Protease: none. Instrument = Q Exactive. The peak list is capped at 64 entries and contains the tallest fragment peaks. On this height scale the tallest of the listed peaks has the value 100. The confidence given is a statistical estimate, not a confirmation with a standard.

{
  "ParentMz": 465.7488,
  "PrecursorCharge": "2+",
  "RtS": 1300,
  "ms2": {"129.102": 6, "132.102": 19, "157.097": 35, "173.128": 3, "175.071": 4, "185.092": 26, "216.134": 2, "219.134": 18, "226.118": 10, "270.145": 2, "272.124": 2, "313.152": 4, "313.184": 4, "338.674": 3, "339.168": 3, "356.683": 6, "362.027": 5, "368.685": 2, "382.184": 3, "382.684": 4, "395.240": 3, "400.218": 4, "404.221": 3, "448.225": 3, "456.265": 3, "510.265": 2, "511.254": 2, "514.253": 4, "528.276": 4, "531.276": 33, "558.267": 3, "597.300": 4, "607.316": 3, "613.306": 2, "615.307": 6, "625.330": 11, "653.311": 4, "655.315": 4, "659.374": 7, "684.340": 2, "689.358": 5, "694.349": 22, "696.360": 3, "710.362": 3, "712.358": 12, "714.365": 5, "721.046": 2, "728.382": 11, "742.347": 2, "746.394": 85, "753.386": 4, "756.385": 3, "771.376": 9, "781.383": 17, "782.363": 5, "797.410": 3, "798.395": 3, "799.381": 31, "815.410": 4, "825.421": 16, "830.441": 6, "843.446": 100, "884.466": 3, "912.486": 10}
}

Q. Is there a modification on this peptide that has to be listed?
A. No, there is none to report.

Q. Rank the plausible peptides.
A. SPSKPQSSL
ID confidence: 0.99
Next best: none found

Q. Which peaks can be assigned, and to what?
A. y1 = 132.102, y2 = 219.134, y5 = 531.276, y6 = 659.374, y7 = 746.394, y8 = 843.446, b2 = 185.092, b3 = 272.124, b4 = 400.218, b6 = 625.330, b7 = 712.358, b7++ = 356.683, b8 = 799.381, y5-NH3 = 514.253, y7-H2O = 728.382, b6-H2O = 607.316, b7-H2O = 694.349, b8-H2O = 781.383, b8-NH3 = 782.363, a2 = 157.097, SS internal = 175.071, SK internal = 216.134, PQ internal = 226.118, PQS internal = 313.152, PSK internal = 313.184

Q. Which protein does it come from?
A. Guanylate cyclase soluble subunit alpha-1 (GUCY1A1, Q02108), residues 267 to 275.

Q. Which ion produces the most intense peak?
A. m/z 843.446: y8, the last 8 residues (PSKPQSSL), charge 1+.